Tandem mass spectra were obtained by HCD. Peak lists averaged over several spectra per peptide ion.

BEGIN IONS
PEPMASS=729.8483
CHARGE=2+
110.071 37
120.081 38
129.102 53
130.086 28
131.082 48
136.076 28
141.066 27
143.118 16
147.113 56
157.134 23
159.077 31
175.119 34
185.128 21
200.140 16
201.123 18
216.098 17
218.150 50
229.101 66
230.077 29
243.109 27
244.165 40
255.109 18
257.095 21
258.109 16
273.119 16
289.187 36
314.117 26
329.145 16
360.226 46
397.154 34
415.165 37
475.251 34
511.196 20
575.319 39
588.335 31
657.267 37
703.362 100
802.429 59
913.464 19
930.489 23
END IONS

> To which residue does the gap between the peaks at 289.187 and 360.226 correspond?
They sit 71.039 apart, and that matches alanine (A) (residue mass 71.037).

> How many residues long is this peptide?
14 amino acid residues.

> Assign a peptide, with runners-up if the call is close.
C(+39.99)IGTNQVDLDAAAK, probability 0.99

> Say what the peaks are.
129.102 [y1-H2O], 130.086 [y1-NH3], 131.082 [internal-GT-CO], 141.066 [internal-GT-H2O], 147.113 [y1], 159.077 [internal-GT], 200.140 [y2-H2O], 201.123 [y2-NH3], 216.098 [internal-TN], 218.150 [y2], 229.101 [a2], 243.109 [internal-NQ], 255.109 [internal-GTN-H2O], 257.095 [b2], 258.109 [internal-DAA], 273.119 [internal-GTN], 289.187 [y3], 314.117 [b3], 329.145 [internal-DAAA], 360.226 [y4], 397.154 [b4-H2O], 415.165 [b4], 475.251 [y5], 511.196 [b5-H2O], 588.335 [y6], 657.267 [b6], 703.362 [y7], 802.429 [y8], 913.464 [y9-NH3], 930.489 [y9]

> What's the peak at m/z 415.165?
The peak at m/z 415.165 comes from b4, that is, the first 4 residues (CIGT), charge 1+.

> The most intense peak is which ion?
m/z 703.362 is y7: the last 7 residues (DLDAAAK), charge 1+.